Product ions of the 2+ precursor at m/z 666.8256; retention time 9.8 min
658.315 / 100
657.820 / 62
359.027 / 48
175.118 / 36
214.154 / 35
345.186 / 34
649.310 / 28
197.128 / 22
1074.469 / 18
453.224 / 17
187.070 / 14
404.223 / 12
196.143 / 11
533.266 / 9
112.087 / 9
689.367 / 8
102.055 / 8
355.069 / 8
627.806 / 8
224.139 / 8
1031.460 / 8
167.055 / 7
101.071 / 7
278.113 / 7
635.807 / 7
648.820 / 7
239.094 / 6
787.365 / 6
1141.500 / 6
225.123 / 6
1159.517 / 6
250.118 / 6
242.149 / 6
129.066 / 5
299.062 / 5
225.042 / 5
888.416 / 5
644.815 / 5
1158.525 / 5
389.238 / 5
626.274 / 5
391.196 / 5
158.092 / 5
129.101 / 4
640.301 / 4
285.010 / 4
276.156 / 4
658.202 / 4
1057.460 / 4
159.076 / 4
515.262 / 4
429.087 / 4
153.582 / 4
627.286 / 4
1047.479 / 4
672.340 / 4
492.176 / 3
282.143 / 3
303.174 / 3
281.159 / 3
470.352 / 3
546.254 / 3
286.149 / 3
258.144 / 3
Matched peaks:
- y1, 175.12
- y2, 303.17
- y3, 404.22
- y4, 533.27
- y5, 689.37
- y5^2+, 345.19
- y7^2+, 453.22
- y9^2+, 546.25
- b2, 242.15
- b10, 1158.53
- y1-17, 158.09
- y2-17, 286.15
- y4-18, 515.26
- y5-17, 672.34
- y6-17, 787.37
- y7-17, 888.42
- y9-17, 1074.47
- b2-18, 224.14
- b2-17, 225.12
- b3-18, 281.16
- b3-17, 282.14
- b6-18, 626.27
- b10-17, 1141.50
- a1, 101.07
- a2, 214.15
- precursor-18^2+, 657.82
- precursor-17^2+, 658.32
- int(GE-28), 159.08
- int(GE), 187.07
- imm E, 102.06
- imm R-17, 112.09
Candidate peptides:
- QIGETDRETQR (confident, 99%)
Mods: none
Chemical formula: C52H89N19O22
Monoisotopic mass: 1331.6430 Da
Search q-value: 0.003
Protein: Valine--tRNA ligase (valS, A0A0K2GDE5)

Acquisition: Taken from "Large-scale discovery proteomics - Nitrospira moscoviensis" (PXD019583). The material is from Nitrospira moscoviensis. The sample: run type: fraction series; strain: M-1; genome: NZ_CP011801.1; material: cells; medium: NOB mineral salts medium with nitrite; setting: membrane bioreactor, steady state; extract: soluble protein fraction, high pH reversed-phase fractionated; fraction: high pH fraction 1. Proteolysis: trypsin. Spectra from Q Exactive.